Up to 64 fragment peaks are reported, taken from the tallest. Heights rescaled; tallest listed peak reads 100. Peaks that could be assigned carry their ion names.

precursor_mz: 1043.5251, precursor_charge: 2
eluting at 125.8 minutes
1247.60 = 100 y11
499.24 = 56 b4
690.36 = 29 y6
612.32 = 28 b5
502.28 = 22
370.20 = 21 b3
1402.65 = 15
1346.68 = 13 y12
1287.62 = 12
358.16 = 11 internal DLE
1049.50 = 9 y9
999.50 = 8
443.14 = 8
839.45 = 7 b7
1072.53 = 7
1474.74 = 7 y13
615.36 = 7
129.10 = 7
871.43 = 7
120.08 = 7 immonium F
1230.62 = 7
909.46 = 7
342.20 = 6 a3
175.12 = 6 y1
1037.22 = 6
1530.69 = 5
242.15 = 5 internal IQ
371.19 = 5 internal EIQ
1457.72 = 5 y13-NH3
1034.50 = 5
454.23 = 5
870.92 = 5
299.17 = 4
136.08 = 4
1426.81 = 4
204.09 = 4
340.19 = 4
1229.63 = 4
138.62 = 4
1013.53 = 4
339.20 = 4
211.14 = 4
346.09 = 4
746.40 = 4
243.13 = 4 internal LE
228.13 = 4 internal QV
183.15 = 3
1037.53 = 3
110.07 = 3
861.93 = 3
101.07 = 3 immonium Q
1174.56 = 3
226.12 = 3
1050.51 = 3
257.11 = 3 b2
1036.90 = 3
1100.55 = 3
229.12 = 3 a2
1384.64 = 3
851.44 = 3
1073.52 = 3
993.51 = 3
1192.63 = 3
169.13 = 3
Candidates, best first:
* (ac)-VDLEIQVPTPFDPFAEAR (confidence 99%)
Modifications: acetylation on the N-terminus | Molecular formula: C96H144N22O30 | Monoisotopic mass: 2085.0419 Da | Matched intensity: 59% | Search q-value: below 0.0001 | Residues the ladder does not order: V1-D2, P8-T9, P10-D12, P13-A17

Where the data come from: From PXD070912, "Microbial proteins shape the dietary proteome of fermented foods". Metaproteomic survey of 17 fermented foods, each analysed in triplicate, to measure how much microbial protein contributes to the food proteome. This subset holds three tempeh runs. Conditions of this sample: material: tempeh; extract: SDS lysate, S-Trap tryptic peptides. Protease for the digest: trypsin. Mass spectrometer: Orbitrap Exploris 480. Fragmentation method: HCD.